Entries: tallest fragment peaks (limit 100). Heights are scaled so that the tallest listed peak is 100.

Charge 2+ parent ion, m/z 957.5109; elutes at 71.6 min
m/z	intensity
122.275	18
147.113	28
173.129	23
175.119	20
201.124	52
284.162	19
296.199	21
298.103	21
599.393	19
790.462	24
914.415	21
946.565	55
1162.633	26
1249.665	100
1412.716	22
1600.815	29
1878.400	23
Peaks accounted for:
  147.11 y1
  790.46 y8
  946.57 y10
  1162.63 y12
  1249.67 y13
  1412.72 y14
  1600.82 y16
  201.12 b2
  296.20 b3-H2O
  173.13 a2
Plausible peptides: {"LSISTYSDTGVALTSTAVK": "90%"}
Precursor mass error: +4.1 ppm
Share of listed intensity explained: 73%
Cleavages seen: 8 of 18
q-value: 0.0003
Source protein: Voltage-dependent anion-selective channel protein (LOC101260681, A0A3Q7FD36)
Location: 83-101
Neutral mass: 1913.007 Da
Residues whose order the peaks leave open: L1-S2, S4-T5, D8-T9, G10-V11, A12-V18

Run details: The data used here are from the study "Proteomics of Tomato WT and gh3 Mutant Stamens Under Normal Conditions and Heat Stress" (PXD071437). The origin of the sample is Solanum lycopersicum. Recorded for this sample: strain: Micro-Tom; material: stamens from 10 mm floral buds. Enzyme: trypsin. The mass spectrometer used for acquisition was Q Exactive.